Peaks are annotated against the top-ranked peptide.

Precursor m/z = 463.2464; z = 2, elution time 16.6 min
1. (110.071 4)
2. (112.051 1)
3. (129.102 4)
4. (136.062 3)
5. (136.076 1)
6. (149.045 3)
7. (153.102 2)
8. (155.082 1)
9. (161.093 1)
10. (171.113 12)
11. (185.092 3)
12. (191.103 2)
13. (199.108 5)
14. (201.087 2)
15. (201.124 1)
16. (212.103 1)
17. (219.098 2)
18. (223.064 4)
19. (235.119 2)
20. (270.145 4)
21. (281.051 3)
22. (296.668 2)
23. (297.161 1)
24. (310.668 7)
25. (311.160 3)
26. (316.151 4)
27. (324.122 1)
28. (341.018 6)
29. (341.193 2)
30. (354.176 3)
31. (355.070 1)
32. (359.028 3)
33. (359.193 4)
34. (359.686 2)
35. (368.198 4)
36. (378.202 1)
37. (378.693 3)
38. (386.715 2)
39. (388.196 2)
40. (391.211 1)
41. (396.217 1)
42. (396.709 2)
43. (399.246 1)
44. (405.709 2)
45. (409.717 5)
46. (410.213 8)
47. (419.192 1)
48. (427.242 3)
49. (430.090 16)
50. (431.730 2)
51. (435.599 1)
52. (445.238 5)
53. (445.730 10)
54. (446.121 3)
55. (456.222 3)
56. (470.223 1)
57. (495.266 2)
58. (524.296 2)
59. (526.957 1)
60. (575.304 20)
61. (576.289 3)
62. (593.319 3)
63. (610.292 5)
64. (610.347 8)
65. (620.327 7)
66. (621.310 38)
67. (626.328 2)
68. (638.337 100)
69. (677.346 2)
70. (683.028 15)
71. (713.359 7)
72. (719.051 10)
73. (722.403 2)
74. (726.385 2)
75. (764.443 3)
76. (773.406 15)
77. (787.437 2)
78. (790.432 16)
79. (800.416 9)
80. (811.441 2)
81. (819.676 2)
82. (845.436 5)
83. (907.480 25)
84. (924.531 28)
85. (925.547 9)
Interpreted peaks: 191.103 (y2) | 270.145 (y3-H2O) | 310.668 (b6-H2O^2) | 311.160 (b6-NH3^2) | 359.193 (b7-H2O^2) | 359.686 (b7-NH3^2) | 368.198 (b7^2) | 399.246 (a4) | 409.717 (b8-H2O^2) | 410.213 (b4-NH3) | 427.242 (b4) | 524.296 (b5) | 620.327 (b6-H2O) | 621.310 (b6-NH3) | 638.337 (b6) | 726.385 (y7)
Top hit: QARAPNPTA, near certain, 98%
Calculated monoisotopic mass: 924.4777 Da
Error: +0.6 ppm
Matched intensity: 37%
Bond coverage: 5 of 8
Order not shown by the fragments: Q1-A2, R3-A4, T8-A9

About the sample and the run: The sample material stems from Homo sapiens. The workflow contained no protease digestion step. Instrument: Orbitrap Ascend.